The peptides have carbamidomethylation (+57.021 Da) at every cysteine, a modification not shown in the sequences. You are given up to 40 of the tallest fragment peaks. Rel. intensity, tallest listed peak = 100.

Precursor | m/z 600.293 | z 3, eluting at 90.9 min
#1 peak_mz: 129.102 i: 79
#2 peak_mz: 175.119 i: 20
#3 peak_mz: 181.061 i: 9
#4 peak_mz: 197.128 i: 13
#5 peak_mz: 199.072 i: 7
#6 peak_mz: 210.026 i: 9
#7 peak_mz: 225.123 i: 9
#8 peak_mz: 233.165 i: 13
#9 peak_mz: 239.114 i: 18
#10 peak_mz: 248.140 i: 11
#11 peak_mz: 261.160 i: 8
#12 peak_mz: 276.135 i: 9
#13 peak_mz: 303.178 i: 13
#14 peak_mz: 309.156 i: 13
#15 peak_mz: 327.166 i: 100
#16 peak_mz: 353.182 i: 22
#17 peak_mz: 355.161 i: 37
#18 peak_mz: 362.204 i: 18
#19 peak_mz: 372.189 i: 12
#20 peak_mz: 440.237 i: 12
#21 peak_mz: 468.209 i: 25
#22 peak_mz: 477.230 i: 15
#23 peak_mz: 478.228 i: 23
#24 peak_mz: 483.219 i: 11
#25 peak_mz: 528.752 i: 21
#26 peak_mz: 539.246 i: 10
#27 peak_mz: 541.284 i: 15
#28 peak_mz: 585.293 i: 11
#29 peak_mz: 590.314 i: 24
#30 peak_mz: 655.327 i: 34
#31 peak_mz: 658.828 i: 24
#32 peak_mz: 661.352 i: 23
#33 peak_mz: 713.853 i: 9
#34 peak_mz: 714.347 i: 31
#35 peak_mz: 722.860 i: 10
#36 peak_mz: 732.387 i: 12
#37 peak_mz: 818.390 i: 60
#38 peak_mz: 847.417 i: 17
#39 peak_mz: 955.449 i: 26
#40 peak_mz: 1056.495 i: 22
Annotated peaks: 327.166 a4; 818.390 y6; 355.161 b4; 655.327 y5; 714.347 y11-17^2; 955.449 y7; 658.828 y10^2; 478.228 y7^2; 1056.495 y8; 528.752 y8^2; 175.119 y1; 239.114 int. TH; 541.284 y4; 233.165 int. FL-28; 303.178 y2; 372.189 int. SGVQ; 440.237 y3; 483.219 b5; 585.293 y9^2; 248.140 int. QF-28; 722.860 y11^2; 181.061 b2-18; 276.135 int. QF; 713.853 y11-18^2; 261.160 int. FL; 199.072 b2
ID: (-17.03)-QSGVQFLTHYNTHQR
Certainty: very high, 99%
Elemental formula: C79H115N25O24
Matched intensity: 66%
Bonds covered: 12 of 14
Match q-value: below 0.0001
Taxon: Leishmania tarentolae
Precursor neutral mass: 1797.857 Da
Order not fixed by the main ion series: Q1-S2, G3-V4

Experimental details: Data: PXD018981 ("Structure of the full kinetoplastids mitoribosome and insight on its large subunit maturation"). The study's record names Leishmania tarentolae and Trypanosoma cruzi cruzi. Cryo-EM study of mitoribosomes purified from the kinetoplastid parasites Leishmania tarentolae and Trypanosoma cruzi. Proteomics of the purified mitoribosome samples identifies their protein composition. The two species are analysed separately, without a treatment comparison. Proteolysis: trypsin. Instrument: Q Exactive; fragmentation: HCD.